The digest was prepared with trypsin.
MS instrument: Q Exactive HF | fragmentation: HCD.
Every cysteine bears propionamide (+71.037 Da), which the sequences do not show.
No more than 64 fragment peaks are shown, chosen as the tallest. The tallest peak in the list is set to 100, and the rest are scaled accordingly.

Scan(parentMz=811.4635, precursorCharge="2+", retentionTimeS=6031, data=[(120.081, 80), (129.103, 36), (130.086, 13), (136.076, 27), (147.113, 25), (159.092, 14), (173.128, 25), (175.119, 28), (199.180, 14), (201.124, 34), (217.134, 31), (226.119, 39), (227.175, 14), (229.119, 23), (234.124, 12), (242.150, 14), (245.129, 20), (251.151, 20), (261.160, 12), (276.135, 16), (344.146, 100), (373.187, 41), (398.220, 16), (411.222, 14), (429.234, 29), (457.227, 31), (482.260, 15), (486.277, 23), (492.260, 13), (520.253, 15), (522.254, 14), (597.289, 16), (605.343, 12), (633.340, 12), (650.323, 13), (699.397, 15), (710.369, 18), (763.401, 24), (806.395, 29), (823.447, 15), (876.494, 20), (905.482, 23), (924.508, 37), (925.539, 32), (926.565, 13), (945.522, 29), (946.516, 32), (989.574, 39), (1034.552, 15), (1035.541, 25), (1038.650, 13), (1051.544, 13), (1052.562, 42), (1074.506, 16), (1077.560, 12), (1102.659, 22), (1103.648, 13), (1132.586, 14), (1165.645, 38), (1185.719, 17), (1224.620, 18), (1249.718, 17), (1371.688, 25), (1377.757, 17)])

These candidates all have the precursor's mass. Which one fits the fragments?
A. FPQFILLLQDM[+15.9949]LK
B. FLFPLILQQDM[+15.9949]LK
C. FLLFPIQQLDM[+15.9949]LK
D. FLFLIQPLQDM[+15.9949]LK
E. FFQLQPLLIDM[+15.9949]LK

A, sequence FPQFILLLQDM[+15.9949]LK. Matching the b and y ions to the spectrum gives 13 for A, 4 for B, 4 for C, 5 for D and 2 for E.

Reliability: fairly confident
Annotation:
120.081  F immonium
129.103  y1-H2O
130.086  y1-NH3
147.113  y1
217.134  a2
245.129  b2
373.187  b3
486.277  y8-H2O^2
492.260  a4
520.253  b4
522.254  y4
605.343  a5
633.340  b5
650.323  y5
763.401  y6
876.494  y7
989.574  y8
1038.650  y9-CH4SO
1102.659  y9
1185.719  y10-CH4SO
1249.718  y10
1377.757  y11